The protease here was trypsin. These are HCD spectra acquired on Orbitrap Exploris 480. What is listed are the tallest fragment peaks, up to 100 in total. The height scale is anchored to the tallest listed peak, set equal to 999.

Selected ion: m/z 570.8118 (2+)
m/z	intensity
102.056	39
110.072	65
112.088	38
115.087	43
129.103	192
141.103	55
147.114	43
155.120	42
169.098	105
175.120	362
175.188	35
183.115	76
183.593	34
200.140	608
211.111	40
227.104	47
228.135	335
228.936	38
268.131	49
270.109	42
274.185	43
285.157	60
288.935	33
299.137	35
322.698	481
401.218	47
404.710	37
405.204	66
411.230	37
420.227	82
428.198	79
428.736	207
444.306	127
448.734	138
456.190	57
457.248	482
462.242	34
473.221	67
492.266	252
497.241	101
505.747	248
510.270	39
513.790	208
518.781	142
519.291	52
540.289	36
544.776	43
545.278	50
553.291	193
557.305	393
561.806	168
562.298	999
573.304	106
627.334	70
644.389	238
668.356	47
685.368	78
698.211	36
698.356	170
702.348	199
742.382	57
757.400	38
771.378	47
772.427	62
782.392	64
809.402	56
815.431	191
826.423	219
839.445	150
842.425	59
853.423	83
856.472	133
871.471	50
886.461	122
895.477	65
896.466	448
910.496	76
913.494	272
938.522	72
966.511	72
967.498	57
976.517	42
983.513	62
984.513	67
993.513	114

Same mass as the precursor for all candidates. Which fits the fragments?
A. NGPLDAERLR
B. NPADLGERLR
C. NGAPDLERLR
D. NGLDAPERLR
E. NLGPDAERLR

Result: E, NLGPDAERLR.

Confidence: 99%
Interpreted peaks: precursor-NH3++ 562.298, a2+ 200.140, y8++ 457.248, y5++ 322.698, y8-NH3+ 896.466, y1+ 175.120, b2+ 228.135, y8+ 913.494, y5+ 644.389, y9++ 513.790, y7++ 428.736, precursor-H2O++ 561.806, y7-NH3+ 839.445, y8-NH3++ 448.734, y7+ 856.472, y3+ 444.306, b5+ 497.241, b8+ 853.423, y7-NH3++ 420.227, b9+ 966.511, y8-H2O+ 895.477, b3+ 285.157, y6-NH3+ 742.382, b3-NH3+ 268.131, internal GPD 270.109, b2-NH3+ 211.111, imm E 102.056, imm R-NH3 112.088